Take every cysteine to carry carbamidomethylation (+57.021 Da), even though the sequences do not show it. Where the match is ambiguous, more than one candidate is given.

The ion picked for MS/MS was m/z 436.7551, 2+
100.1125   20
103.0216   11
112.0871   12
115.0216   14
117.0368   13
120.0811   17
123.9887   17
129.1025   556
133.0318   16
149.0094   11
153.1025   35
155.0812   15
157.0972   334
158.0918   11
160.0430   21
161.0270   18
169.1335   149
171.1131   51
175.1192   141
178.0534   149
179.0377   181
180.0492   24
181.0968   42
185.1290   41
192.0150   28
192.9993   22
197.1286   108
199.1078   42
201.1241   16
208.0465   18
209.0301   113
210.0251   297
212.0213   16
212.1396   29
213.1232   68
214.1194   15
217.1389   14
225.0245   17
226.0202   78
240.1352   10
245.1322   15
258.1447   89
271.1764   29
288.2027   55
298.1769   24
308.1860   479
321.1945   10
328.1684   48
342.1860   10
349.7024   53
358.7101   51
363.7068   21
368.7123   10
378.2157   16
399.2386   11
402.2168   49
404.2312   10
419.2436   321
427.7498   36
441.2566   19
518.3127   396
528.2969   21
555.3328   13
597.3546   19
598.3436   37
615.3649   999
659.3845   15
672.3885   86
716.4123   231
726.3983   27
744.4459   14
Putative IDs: {"GVTPVMLR": "70%", "GVTPVMIR": "30%"}
These differ only by I and L, which have the same mass.
Measured neutral mass: 871.496 Da
Fragment annotation for the first candidate: y5 at 615.3649, a2 at 129.1025, y5++ at 308.1860, y4 at 518.3127, b2 at 157.0972, y3 at 419.2436, y6 at 716.4123, int. PV-CO at 169.1335, y1 at 175.1192, int. PV at 197.1286, b3 at 258.1447, y2 at 288.2027, y6-H2O++ at 349.7024, int. TP-CO at 171.1131, y6++ at 358.7101, y3-NH3 at 402.2168, int. PVM at 328.1684, int. TP-H2O at 181.0968, int. TP at 199.1078, y5-NH3 at 598.3436, p-H2O++ at 427.7498, y2-NH3 at 271.1764, int. VTP at 298.1769, int. PVML at 441.2566, int. VT at 201.1241, int. ML at 245.1322, int. ML-CO at 217.1389, immonium R-NH3 at 112.0871, y1-NH3 at 158.0918, y7-H2O++ at 399.2386, b3-H2O at 240.1352

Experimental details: The proteins underwent trypsin digestion. Instrument: Q Exactive, HCD.